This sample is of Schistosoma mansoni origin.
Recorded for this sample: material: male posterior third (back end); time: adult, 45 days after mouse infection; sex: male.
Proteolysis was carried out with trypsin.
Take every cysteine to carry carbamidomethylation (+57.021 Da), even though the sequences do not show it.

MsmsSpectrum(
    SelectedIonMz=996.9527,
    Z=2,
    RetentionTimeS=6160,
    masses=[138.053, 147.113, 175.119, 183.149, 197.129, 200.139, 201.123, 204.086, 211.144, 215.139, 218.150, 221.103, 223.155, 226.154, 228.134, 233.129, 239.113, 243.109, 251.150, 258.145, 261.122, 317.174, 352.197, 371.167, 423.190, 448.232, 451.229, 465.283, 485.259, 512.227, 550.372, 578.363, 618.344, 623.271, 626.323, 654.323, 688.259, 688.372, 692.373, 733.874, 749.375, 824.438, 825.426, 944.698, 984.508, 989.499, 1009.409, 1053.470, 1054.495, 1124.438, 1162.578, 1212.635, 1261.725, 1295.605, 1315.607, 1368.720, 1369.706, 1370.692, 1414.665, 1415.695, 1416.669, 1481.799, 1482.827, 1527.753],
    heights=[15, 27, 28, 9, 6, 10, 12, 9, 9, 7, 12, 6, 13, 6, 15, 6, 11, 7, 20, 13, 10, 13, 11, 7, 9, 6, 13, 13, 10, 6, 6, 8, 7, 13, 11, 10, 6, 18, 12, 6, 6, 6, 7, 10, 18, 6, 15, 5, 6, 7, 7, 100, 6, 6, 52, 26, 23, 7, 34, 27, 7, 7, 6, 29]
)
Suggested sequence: INQGELTIDGVDDSEEMK (70%)
Measured neutral mass: 1991.891 Da
Ions assigned:
  147.11 y1
  200.14 a2
  228.13 b2
  623.27 y5
  984.51 b9
  1009.41 y9
  1124.44 y10